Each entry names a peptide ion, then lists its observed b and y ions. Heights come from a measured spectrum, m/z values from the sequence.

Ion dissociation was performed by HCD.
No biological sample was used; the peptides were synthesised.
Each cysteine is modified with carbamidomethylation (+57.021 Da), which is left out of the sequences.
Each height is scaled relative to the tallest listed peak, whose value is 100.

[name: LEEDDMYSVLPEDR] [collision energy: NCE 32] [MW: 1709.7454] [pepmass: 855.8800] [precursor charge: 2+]
#m/z	rel_int	ion
175.119	36	y1
243.134	33	b2
290.146	21	y2
372.177	5	b3
419.188	2	y3
487.203	3	b4
516.241	100	y4
602.230	7	b5
629.325	43	y5
728.394	19	y6
733.271	2	b6
815.426	60	y7
978.489	47	y8
1109.530	19	y9
1224.557	11	y10
1339.583	13	y11
1468.626	13	y12

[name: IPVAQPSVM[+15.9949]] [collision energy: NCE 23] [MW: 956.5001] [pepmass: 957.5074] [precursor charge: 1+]
#m/z	rel_int	ion
265.122	1	y2
310.213	1	b3
381.250	2	b4
449.206	100	y4
509.308	58	b5
577.265	13	y5
606.361	3	b6
648.302	10	y6
693.393	5	b7
747.371	1	y7
792.461	31	b8
844.423	6	y8

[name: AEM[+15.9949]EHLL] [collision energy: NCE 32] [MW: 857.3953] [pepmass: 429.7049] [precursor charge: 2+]
#m/z	rel_int	ion
132.102	31	y1
201.087	89	b2
245.186	23	y2
307.616	10	b5(2+)
329.665	7	y5(2+)
348.122	8	b3
382.245	69	y3
394.186	6	y6(2+)
477.165	9	b4
511.287	35	y4
614.224	35	b5
658.323	100	y5
727.308	4	b6
787.365	27	y6

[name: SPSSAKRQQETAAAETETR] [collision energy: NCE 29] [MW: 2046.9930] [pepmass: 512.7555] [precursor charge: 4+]
#m/z	rel_int	ion
175.119	8	y1
185.092	12	b2
253.632	14	y4(2+)
272.124	4	b3
276.167	39	y2
353.672	2	y6(2+)
359.156	2	b4
400.870	4	b11(3+)
405.209	34	y3
424.549	7	b12(3+)
430.193	3	b5
448.229	5	b13(3+)
485.757	1	b9(2+)
506.257	89	y4
548.604	1	b16(3+)
550.278	5	b10(2+)
558.288	2	b6
600.802	10	b11(2+)
635.299	37	y5
636.321	69	b12(2+)
654.328	4	y18(3+)
671.839	100	b13(2+)
706.337	13	y6
707.358	59	b14(2+)
771.879	21	b15(2+)
777.374	3	y7
842.448	2	b8

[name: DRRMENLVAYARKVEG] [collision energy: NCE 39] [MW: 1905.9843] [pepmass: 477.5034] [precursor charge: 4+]
#m/z	rel_int	ion
205.082	2	y2
214.622	3	b3(2+)
344.663	14	b5(2+)
401.685	100	b6(2+)
411.727	2	y7(2+)
432.245	3	y4
447.246	5	y8(2+)
450.245	5	y12(3+)
458.227	67	b7(2+)
492.589	15	b12(3+)
507.761	40	b8(2+)
535.288	49	b13(3+)
543.280	30	b9(2+)
588.346	4	y5
611.325	5	b15(3+)
624.811	7	b10(2+)
659.383	12	y6
738.380	3	b12(2+)
818.435	5	y14(2+)
822.447	11	y7
893.484	13	y8
915.447	2	b7

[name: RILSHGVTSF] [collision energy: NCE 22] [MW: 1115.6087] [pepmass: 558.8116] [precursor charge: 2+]
#m/z	rel_int	ion
166.086	8	y1
253.118	15	y2
270.192	2	b2
304.187	1	b5(2+)
332.698	18	b6(2+)
354.166	31	y3
382.232	50	b7(2+)
383.277	9	b3
432.756	100	b8(2+)
470.309	7	b4
476.272	79	b9(2+)
510.256	8	y5
607.367	27	b5
647.315	6	y6
664.389	8	b6
734.347	7	y7
763.457	48	b7
864.505	8	b8

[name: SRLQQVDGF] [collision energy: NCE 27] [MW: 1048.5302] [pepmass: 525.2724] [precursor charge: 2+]
#m/z	rel_int	ion
166.086	100	y1
223.108	56	y2
244.140	10	b2
307.174	15	b5(2+)
338.135	22	y3
356.709	4	b6(2+)
357.224	10	b3
437.203	5	y4
485.283	39	b4
565.262	5	y5
613.342	69	b5
712.410	86	b6
827.437	79	b7
884.458	55	b8

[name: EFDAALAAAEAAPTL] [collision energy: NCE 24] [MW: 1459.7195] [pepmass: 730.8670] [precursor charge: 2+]
#m/z	rel_int	ion
132.102	4	y1
233.150	5	y2
277.118	1	b2
330.202	100	y3
392.145	3	b3
401.239	11	y4
463.182	3	b4
472.277	3	y5
534.219	7	b5
601.319	14	y6
647.304	10	b6
672.356	7	y7
718.341	11	b7
743.393	5	y8
789.378	12	b8
814.430	4	y9
860.415	9	b9
927.515	2	y10
989.457	6	b10
1060.495	12	b11
1131.532	9	b12

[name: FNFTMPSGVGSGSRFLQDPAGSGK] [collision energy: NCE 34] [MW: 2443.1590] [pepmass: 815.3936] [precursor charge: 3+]
#m/z	rel_int	ion
147.113	11	y1
204.134	17	y2
262.119	67	b2
291.166	13	y3
348.188	27	y4
409.187	11	b3
419.225	8	y5
510.235	6	b4
516.278	100	y6
631.305	7	y7
732.365	6	y15(2+)
781.900	2	y16(2+)
810.410	6	y17(2+)
853.926	7	y18(2+)
902.453	41	y19(2+)
967.973	8	y20(2+)
1018.497	5	y21(2+)
1019.516	5	y10
1175.617	3	y11
1319.670	3	y13
1406.702	2	y14
1463.724	8	y15
1803.898	3	y19